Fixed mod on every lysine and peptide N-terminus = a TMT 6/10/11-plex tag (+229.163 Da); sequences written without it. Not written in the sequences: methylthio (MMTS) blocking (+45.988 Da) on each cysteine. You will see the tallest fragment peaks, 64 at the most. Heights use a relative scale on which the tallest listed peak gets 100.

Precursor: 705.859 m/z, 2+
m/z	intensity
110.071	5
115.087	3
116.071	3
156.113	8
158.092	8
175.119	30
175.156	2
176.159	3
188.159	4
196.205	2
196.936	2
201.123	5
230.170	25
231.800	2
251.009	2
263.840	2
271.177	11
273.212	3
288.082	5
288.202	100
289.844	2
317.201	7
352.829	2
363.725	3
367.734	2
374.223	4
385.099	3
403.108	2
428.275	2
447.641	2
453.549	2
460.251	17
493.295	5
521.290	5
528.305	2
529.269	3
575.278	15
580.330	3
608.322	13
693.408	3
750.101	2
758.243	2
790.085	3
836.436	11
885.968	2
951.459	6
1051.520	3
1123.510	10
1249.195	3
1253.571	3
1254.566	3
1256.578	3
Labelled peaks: [(158.092, "y1-NH3"), (175.119, "y1"), (201.123, "internal-SL"), (230.170, "cleaved tag"), (271.177, "y2-NH3"), (288.082, "internal-DN[Deamidated]G"), (288.202, "y2"), (317.201, "b1"), (374.223, "b2"), (403.108, "internal-DN[Deamidated]GD"), (460.251, "y4"), (493.295, "a3"), (521.290, "b3"), (575.278, "y5"), (580.330, "a4"), (608.322, "b4"), (836.436, "b6"), (951.459, "b7"), (1123.510, "b9")]
Peptide: SGFSLDN[Deamidated]GDLR
Certainty: 0.99
Other contenders: none found
Modifications: deamidation on N7; Calculated mass: 1409.6990 Da; Bond coverage: 8 of 10; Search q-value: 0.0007; Protein's organism: Oryctolagus cuniculus; Neutral mass: 1409.703 Da; Residues the ladder does not order: L5-D6, G8-D9

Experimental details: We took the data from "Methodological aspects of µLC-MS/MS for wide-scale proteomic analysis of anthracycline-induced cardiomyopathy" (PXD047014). Species sampled: Oryctolagus cuniculus. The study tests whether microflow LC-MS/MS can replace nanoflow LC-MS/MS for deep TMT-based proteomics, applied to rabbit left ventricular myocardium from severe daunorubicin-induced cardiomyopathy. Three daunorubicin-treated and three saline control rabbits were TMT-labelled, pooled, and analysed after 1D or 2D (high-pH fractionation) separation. LV myocardium lysed in SDC/urea, TCEP/MMTS, acetone precipitation, Lys-C/trypsin digestion, TMT 10-plex labelling and pooling, high-pH reversed-phase fractionation, microflow (HALO C18, 1 mm) or nanoflow LC on Q Exactive Plus, positive mode MS2. Recorded for this sample: strain: New Zealand White; material: left ventricular myocardium; tmt channels: daunorubicin-treated and saline control, 3 animals each. Proteins were cut into peptides with trypsin. Fragmentation mode: HCD.